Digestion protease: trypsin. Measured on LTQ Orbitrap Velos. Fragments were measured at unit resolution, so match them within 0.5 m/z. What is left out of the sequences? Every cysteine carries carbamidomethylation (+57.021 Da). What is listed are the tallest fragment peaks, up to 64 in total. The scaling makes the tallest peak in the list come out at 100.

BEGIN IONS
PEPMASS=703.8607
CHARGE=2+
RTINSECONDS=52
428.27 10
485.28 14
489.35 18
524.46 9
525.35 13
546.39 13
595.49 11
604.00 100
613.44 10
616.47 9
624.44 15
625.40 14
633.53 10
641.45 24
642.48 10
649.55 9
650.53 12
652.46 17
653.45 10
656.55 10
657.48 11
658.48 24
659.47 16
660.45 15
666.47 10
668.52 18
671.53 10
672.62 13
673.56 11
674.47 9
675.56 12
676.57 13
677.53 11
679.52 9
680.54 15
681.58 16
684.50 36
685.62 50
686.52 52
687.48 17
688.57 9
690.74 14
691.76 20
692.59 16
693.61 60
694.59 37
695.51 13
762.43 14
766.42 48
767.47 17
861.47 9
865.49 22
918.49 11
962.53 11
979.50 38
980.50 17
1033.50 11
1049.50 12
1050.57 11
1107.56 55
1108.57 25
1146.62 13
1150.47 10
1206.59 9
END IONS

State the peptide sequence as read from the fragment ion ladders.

The neutral mass calculated from the precursor m/z 703.8607 and charge 2+ is 1405.707 Da.

y fragments, read from the C-terminus, starting with one water and one proton (19.018):
y ion 489.35: +470.33 = unidentified residues
y ion 652.46: +163.11 = Y
y ion 766.42: +113.96 = N
y ion 865.49: +99.07 = V
y ion 979.50: +114.01 = N
y ion 1050.57: +71.07 = A
y ion 1107.56: +56.99 = G
y ion 1206.59: +99.03 = V
From the end of the y ladder to the whole peptide (MH+): 200.12 = a gap that fits A + E, or L/I + S, or T + V (order open)

b series from the N-terminal end, starting value H+ (1.007):
b ion 428.27: +427.26 = unidentified residues
b ion 641.45: +213.18 = a gap that fits G + R, or N + V (order open)
b ion 918.49: +277.04 = a gap that fits N + Y (order open)
b ion 1033.50: +115.01 = D
b ion 1146.62: +113.12 = L/I
The last b ion falls 242.08 short of MH+ minus water, which corresponds to a gap that fits E + L/I, or K/Q + N (order open)

Result: [200.12]VGANVNYDL[242.08], incomplete where a mass is shown. Leu and Ile weigh the same, so both are written L.

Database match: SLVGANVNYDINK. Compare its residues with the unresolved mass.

200.12: SL, 200.116 by calculation
242.08: NK, 242.138 by calculation
Its calculated mass is 1405.720 Da, and the precursor gives 1405.707.

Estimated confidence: near certain, 99%
Assigned peaks:
428.27 → b5
489.35 → y4
525.35 → b6-NH3
604.00 → y11^2
641.45 → b7
642.48 → b7 isotope
652.46 → y5
766.42 → y6
767.47 → y6 isotope
865.49 → y7
918.49 → b9
962.53 → y8-NH3
979.50 → y8
980.50 → y8 isotope
1033.50 → b10
1050.57 → y9
1107.56 → y10
1108.57 → y10 isotope
1146.62 → b11
1206.59 → y11